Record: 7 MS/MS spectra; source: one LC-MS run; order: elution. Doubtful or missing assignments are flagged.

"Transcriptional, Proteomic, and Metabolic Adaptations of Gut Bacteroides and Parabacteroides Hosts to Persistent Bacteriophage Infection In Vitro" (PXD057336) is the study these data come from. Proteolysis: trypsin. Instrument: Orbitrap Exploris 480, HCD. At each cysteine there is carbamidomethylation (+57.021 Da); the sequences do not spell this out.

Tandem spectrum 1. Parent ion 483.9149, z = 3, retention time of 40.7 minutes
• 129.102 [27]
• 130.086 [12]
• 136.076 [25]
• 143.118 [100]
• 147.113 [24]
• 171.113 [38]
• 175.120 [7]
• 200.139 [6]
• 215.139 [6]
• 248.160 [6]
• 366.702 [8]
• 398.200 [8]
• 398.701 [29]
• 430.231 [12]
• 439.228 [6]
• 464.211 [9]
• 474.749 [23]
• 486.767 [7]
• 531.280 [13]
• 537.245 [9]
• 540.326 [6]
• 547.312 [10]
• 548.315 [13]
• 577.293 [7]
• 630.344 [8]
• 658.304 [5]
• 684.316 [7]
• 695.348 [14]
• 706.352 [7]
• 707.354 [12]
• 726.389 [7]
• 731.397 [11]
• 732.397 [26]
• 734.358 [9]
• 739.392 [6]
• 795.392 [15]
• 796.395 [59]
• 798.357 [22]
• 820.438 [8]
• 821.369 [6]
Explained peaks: 175.12 y1 +R | 464.21 y4 +DSS | 577.29 y5 +L | 540.33 b5
Interpretation: NRVIGM[Oxidation]GGALDSSR isolated at M+1
Reliability: fair

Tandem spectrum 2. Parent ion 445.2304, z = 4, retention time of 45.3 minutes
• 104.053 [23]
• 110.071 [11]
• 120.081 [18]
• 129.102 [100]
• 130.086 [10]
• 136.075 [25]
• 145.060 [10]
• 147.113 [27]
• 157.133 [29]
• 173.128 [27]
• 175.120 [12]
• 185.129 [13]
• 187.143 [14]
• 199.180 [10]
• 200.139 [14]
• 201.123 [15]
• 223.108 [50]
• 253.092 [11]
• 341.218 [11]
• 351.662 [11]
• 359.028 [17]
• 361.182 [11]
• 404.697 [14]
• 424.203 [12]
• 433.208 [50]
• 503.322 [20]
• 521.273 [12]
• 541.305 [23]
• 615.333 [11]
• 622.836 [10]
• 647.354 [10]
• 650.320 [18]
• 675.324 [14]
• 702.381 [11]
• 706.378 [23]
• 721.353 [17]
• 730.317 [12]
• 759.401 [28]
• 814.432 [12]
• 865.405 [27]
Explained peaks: 147.11 y1 +K | 521.27 y4 +DMK | 650.32 y5 +E | 721.35 y6 +A | 361.18 y6^2+ | 404.70 y7^2+ +S | 865.41 y8 +G | 433.21 y8^2+ | 200.14 b2 +AK | 814.43 b8 | 129.10 y1-H2O | 130.09 y1-NH3 | 424.20 y8-H2O^2+ | 104.05 immonium M
Interpretation: AKLLN[Deamidated]GDTVGSAEDMKK
Reliability: good
Calculated monoisotopic mass: 1776.8928 Da
Precursor error: -0.2 ppm

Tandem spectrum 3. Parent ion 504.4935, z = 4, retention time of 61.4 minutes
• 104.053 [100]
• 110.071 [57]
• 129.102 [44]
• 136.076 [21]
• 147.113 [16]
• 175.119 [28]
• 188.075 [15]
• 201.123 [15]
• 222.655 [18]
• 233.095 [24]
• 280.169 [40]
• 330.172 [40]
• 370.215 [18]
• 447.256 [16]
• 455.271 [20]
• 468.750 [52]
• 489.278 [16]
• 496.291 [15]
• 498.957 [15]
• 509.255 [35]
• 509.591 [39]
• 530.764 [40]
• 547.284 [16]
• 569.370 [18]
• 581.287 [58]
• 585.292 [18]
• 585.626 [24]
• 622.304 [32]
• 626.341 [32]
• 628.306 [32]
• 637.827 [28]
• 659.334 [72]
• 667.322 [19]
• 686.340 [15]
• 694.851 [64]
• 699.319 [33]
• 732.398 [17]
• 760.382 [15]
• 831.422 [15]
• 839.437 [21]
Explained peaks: 175.12 y1 +R | 222.66 y3^2+ +RI | 280.17 y4^2+ +D | 530.76 y9^2+ | 581.29 y10^2+ +T | 637.83 y11^2+ +L | 694.85 y12^2+ +N | 509.26 y13^3+ +H | 585.29 y15^3+ +DL | 628.31 y16^3+ +E | 686.34 y12-NH3^2+ | 233.10 a2 | 104.05 immonium M | 110.07 immonium H | 509.59 y13^3+ isotope | 585.63 y15^3+ isotope
Interpretation: MEDLHNLTGPMTDDRIR isolated at M+1
Reliability: firm
Calculated monoisotopic mass: 2012.9408 Da

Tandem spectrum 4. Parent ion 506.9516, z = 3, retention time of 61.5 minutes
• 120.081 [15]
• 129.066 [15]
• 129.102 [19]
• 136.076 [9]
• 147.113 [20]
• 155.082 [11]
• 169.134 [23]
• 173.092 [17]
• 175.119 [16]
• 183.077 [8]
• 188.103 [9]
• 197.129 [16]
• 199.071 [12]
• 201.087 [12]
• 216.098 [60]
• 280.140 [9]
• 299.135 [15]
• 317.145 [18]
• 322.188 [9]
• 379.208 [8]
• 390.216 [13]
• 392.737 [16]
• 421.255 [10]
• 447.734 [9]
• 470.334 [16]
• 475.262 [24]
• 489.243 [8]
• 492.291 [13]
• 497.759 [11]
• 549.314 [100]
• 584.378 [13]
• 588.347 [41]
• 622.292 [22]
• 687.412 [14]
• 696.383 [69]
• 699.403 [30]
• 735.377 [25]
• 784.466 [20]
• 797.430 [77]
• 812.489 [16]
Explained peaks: 175.12 y1 +R | 475.26 y4 +SVN | 588.35 y5 +I | 687.41 y6 +V | 784.47 y7 +P | 392.74 y7^2+ | 280.14 b3 +AHA | 379.21 b4 +V | 622.29 b7 +AN[Deamidated]G | 735.38 b8 +L
Interpretation: AHAVAN[Deamidated]GLPVISVNR
Reliability: good
Calculated monoisotopic mass: 1517.8314 Da
Precursor error: +1.0 ppm

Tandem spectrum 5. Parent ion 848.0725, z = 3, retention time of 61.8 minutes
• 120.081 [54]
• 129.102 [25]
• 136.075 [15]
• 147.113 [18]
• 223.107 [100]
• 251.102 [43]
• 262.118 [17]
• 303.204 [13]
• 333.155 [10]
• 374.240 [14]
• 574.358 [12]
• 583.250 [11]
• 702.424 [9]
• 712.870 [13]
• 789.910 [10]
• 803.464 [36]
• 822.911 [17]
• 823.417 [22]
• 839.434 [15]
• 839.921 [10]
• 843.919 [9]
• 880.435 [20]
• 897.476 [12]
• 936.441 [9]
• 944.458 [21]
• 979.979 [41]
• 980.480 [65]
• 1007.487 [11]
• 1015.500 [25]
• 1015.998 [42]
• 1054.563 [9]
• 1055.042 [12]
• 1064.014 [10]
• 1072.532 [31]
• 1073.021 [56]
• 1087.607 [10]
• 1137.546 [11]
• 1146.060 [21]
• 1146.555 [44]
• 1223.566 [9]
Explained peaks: 147.11 y1 +K | 303.20 y3 +GV | 374.24 y4 +A | 574.36 y6 +TV | 702.42 y7 +Q | 803.46 y8 +T | 1087.61 y11 +GNI | 822.91 y16^2+ | 880.44 y17^2+ +D | 944.46 y18^2+ +Q | 979.98 y19^2+ +A | 1015.50 y20^2+ +A | 1072.53 y21^2+ +N | 1146.06 y22^2+ +F | 251.10 b2 +SY | 583.25 b5 +FNA | 129.10 y1-H2O | 1064.01 y21-NH3^2+ | 1137.55 y22-NH3^2+ | 223.11 a2 | 262.12 internal FN | 333.16 internal FNA | 120.08 immonium F | 136.08 immonium Y | 823.42 y16^2+ isotope | 980.48 y19^2+ isotope | 1016.00 y20^2+ isotope | 1146.56 y22^2+ isotope
Interpretation: SYFNAAQDGRDNDGNITQTVAGVK isolated at M+1
Reliability: firm
Calculated monoisotopic mass: 2540.1892 Da

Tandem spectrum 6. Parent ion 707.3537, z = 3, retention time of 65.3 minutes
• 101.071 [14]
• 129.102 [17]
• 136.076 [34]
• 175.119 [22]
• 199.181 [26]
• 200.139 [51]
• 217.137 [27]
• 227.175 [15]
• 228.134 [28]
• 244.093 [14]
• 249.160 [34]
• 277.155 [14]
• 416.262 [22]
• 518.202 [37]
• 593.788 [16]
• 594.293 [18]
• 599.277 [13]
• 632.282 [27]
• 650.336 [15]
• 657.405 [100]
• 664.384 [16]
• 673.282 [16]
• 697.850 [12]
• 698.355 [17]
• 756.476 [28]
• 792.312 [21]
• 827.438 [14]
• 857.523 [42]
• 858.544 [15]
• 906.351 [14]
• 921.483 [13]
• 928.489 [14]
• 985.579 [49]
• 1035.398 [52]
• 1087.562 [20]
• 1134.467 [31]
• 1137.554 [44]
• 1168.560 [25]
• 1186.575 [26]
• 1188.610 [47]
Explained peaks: 175.12 y1 +R | 416.26 y4 +GAI | 657.41 y7 +GAL | 756.48 y8 +V | 857.52 y9 +T | 985.58 y10 +Q | 632.28 b5 | 792.31 b6 +C | 906.35 b7 +N | 1035.40 b8 +E | 518.20 b8^2+ | 1134.47 b9 +V | 673.28 b11-H2O^2+ | 200.14 internal VQ-CO | 228.13 internal VQ | 244.09 internal NE | 101.07 immonium Q
Interpretation: RCESVCNEVQTVGALGAIR isolated at M+1
Reliability: firm
Calculated monoisotopic mass: 2118.0310 Da

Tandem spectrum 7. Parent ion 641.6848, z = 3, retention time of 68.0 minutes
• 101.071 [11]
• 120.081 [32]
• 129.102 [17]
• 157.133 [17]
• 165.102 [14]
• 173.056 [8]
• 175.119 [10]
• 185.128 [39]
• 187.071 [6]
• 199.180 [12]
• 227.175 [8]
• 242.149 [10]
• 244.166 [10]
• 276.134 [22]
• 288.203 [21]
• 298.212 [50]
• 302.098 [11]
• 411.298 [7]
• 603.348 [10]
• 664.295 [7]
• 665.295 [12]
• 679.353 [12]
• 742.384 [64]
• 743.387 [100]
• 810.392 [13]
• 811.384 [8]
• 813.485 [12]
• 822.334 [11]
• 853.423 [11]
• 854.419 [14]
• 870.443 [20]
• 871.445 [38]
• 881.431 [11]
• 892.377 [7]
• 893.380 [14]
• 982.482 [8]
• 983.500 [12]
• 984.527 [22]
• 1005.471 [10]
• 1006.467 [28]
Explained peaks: 603.35 y6 | 813.49 y8 +PL | 173.06 b2 +GD | 302.10 b3 +E | 129.10 y1-H2O | 101.07 immonium Q
Interpretation: GDEIANKPVANPLSALQGK isolated at M+1
Reliability: tentative